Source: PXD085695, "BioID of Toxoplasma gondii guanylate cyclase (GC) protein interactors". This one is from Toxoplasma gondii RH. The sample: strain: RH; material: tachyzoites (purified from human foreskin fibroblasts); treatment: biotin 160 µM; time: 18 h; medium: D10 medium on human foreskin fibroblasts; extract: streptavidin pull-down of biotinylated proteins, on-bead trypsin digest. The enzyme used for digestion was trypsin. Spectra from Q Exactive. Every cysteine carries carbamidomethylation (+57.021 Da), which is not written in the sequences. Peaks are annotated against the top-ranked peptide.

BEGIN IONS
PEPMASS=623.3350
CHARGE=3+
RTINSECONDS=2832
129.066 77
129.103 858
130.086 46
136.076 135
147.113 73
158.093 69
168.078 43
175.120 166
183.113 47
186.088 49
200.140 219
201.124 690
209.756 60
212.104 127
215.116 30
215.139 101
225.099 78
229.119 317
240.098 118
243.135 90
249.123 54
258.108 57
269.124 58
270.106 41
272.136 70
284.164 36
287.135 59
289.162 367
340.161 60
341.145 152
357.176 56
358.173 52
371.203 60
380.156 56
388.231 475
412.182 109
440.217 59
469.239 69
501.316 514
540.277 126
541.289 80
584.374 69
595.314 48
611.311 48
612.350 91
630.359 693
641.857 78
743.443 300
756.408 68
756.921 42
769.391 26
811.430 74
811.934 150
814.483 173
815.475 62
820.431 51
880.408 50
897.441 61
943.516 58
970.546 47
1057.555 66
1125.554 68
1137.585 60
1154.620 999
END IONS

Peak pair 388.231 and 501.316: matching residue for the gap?
Observed 113.085, residue mass 113.084, matched to leucine or isoleucine (L/I).

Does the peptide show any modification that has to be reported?
No.

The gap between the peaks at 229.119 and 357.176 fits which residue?
Taking the difference yields 128.057, in agreement with glutamine (Q), residue mass 128.059.

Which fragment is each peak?
* 1154.62 = y11+
* 630.36 = y6+
* 201.12 = a2+
* 501.32 = y5+
* 388.23 = y4+
* 289.16 = y3+
* 229.12 = b2+
* 743.44 = y7+
* 200.14 = int(AK)
* 814.48 = y8+
* 175.12 = y1+
* 341.15 = int(PNE)
* 811.93 = y16-NH3++
* 212.10 = int(PN)
* 240.10 = int(EQ-H2O)
* 412.18 = int(PNEA)
* 215.14 = int(IE-CO)
* 612.35 = y6-H2O+
* 243.14 = int(IE)
* 641.86 = y12++
* 811.43 = b8+
* 272.14 = y3-NH3+
* 469.24 = int(KPNE)
* 158.09 = y1-NH3+
* 756.41 = y15++
* 1125.55 = b11+
* 1057.56 = y10+
* 371.20 = y4-NH3+
* 1137.59 = y11-NH3+
* 287.14 = int(QGT)
* 943.52 = y9+
* 269.12 = int(QGT-H2O)
* 258.11 = int(EQ)
* 357.18 = b3+
* 358.17 = int(QGTA)
* 820.43 = y16++
* 186.09 = int(QG)
* 611.31 = b12-NH3++
* 215.12 = y2-NH3+

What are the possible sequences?
VEQGTAKPNEAIEIVGGR, probability 99%

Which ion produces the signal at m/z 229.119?
m/z 229.119 is b2+: the first 2 residues (VE), charge 1+.

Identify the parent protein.
Elongation factor Tu (BN1205_072470, B9PLT1), residues 387 to 404.

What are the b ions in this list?
b2, b3, b8 and b11.